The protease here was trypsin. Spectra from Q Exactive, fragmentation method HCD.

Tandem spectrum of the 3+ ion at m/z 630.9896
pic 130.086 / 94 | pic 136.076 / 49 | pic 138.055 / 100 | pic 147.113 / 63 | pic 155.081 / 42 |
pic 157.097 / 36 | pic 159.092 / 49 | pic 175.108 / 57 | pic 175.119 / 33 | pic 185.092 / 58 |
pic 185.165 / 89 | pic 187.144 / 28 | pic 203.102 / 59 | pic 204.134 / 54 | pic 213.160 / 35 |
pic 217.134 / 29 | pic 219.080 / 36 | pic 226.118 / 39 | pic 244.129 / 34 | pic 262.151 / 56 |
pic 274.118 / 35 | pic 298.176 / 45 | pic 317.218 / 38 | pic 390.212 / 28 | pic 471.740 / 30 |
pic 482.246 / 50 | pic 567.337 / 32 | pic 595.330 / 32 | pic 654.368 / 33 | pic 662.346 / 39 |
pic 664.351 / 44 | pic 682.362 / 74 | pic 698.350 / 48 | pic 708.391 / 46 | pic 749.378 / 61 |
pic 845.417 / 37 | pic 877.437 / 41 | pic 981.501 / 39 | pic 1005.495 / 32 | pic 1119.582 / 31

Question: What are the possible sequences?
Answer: RPGNGISPMSWYEVLGK, probability 99%

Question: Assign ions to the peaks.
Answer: y1 at 147.113 | y2 at 204.134 | y3 at 317.218 | y6 at 708.391 | y8 at 981.501 | b5 at 482.246 | b6 at 595.330 | b7 at 682.362 | b8(2+) at 390.212 | y1-17 at 130.086 | y7-17 at 877.437 | b7-18 at 664.351 | a6 at 567.337 | a7 at 654.368 | int ISP at 298.176 | Imm-Y at 136.076 | Imm-W at 159.092

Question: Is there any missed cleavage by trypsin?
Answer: No.

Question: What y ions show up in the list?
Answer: y1, y2, y3, y6 and y8.

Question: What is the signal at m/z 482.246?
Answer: m/z 482.246 is b5: the first 5 residues (RPGNG), charge 1+.